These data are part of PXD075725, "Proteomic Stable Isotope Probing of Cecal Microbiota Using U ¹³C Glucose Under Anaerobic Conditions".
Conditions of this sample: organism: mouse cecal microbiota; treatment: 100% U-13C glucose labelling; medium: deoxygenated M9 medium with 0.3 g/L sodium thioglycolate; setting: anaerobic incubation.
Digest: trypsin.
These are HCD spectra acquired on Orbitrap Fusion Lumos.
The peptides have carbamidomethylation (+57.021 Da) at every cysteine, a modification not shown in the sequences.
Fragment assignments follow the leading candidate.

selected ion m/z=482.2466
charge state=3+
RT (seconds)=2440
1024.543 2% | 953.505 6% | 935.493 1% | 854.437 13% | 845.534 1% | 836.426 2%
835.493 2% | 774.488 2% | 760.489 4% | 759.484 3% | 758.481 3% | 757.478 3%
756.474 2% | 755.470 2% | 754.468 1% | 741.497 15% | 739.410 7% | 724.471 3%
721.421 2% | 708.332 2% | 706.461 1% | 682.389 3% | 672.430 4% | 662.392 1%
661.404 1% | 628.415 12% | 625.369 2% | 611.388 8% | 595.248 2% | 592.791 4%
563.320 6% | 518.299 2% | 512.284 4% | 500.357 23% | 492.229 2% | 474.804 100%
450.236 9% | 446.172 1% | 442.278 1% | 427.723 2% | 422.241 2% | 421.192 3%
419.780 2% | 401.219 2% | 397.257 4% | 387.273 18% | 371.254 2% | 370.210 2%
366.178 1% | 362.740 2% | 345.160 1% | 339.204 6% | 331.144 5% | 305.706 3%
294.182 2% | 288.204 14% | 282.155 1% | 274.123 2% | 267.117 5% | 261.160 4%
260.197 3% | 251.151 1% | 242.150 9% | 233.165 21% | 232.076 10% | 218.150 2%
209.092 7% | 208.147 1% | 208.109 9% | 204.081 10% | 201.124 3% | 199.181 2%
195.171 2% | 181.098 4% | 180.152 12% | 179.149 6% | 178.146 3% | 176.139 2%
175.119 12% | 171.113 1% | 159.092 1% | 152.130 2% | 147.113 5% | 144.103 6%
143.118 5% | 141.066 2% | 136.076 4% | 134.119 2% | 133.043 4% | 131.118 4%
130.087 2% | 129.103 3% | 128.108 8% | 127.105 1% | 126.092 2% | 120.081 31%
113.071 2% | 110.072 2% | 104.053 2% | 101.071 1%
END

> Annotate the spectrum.
147.113 [y(1) +K]; 260.197 [y(2) +I]; 397.257 [y(3) +H]; 512.284 [y(4) +D]; 625.369 [y(5) +L]; 682.389 [y(6) +G]; 739.410 [y(7) +G]; 370.210 [y(7)++]; 854.437 [y(8) +D]; 427.723 [y(8)++]; 953.505 [y(9) +V]; 1024.543 [y(10) +A]; 592.791 [y(11)++ +C]; 261.160 [b(2) +FL]; 421.192 [b(3) +C]; 492.229 [b(4) +A]; 129.103 [y(1)-H2O]; 130.087 [y(1)-NH3]; 836.426 [y(8)-H2O]; 935.493 [y(9)-H2O]; 233.165 [a(2)]; 331.144 [internal-CAV]; 345.160 [internal-LCA]; 366.178 [internal-LDH]; 446.172 [internal-CAVD]; 110.072 [immonium H]; 120.081 [immonium F]; 133.043 [immonium C(cam)]

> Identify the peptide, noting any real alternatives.
FLCAVDGGLDHIK
Probability: 99%